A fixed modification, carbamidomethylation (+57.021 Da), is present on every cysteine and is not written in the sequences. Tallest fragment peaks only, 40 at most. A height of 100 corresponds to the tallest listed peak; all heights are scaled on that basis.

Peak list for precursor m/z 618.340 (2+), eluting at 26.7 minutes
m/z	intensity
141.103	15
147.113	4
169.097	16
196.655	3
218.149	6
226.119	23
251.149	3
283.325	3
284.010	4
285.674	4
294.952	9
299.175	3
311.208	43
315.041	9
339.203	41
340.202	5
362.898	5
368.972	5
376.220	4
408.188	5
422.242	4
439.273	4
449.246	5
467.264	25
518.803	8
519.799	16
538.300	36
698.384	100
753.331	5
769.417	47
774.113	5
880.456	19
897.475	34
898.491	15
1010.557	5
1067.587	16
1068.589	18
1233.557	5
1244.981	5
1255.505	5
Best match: PAGIQAPPQSAAK (prob. 99%)
PTMs: none
Molecular formula: C54H90N16O17
Calculated mass: 1234.6670 Da
Matched intensity: 78%
Protein match: Apoptosis-associated speck-like protein containing a CARD (PYCARD, Q9ULZ3)
Species: Homo sapiens
Precursor neutral mass: 1234.665 Da
Residues whose order the peaks leave open: P1-A2, P7-Q9, S10-A11
Marked peaks:
141.103	15	a2
147.113	4	y1
169.097	16	b2
196.655	3	?
218.149	6	y2
226.119	23	b3
251.149	3	?
283.325	3	?
284.010	4	?
285.674	4	?
294.952	9	?
299.175	3	?
311.208	43	a4
315.041	9	?
339.203	41	b4
340.202	5	?
362.898	5	?
368.972	5	?
376.220	4	y4
408.188	5	?
422.242	4	?
439.273	4	?
449.246	5	y9^2
467.264	25	b5
518.803	8	?
519.799	16	?
538.300	36	b6
698.384	100	y7
753.331	5	?
769.417	47	y8
774.113	5	?
880.456	19	y9-NH3
897.475	34	y9
898.491	15	?
1010.557	5	y10
1067.587	16	y11
1068.589	18	y11 13C
1233.557	5	?
1244.981	5	?
1255.505	5	?

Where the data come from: The sample material stems from Homo sapiens. Fragmentation technique: HCD.